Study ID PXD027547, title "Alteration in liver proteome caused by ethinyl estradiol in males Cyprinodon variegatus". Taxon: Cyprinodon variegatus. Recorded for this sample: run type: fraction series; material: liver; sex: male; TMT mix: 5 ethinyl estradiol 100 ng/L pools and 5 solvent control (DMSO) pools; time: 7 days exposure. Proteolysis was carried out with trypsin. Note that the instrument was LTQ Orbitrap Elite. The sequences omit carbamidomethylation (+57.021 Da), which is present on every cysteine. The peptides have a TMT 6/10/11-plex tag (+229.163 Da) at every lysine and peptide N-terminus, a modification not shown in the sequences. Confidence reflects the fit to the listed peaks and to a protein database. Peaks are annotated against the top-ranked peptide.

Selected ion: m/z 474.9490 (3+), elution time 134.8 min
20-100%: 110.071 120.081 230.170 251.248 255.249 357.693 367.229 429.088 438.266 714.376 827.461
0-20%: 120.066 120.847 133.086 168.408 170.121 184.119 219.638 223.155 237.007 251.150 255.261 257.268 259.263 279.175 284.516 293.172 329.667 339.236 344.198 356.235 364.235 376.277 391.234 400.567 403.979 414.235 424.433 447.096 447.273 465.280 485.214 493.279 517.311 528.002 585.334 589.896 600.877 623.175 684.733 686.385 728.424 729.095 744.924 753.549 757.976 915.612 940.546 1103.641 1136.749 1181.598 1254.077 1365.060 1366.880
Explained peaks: 120.066 -> y1 +T; 367.229 -> b1 +H; 184.119 -> b1^2; 438.266 -> b2 +A; 219.638 -> b2^2; 585.334 -> b3 +F; 293.172 -> b3^2; 714.376 -> b4 +E; 357.693 -> b4^2; 827.461 -> b5 +I; 414.235 -> b5^2; 940.546 -> b6 +I; 465.280 -> y4-H2O; 339.236 -> a1; 686.385 -> a4; 223.155 -> int. IH-CO; 251.150 -> int. IH; 364.235 -> int. IIH; 493.279 -> int. EIIH; 110.071 -> H immonium; 120.081 -> F immonium; 230.170 -> whole tag
First choice: HAFEIIHLLT
Certainty: 0.99
Modified residues: only the fixed ones
Molecular formula: C65[13C]4H108N15[15N]O16
Monoisotopic mass: 1421.8234 Da
Mass error: +1.3 ppm
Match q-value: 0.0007
Neutral mass: 1421.825 Da
Residues the ladder does not order: H7-L9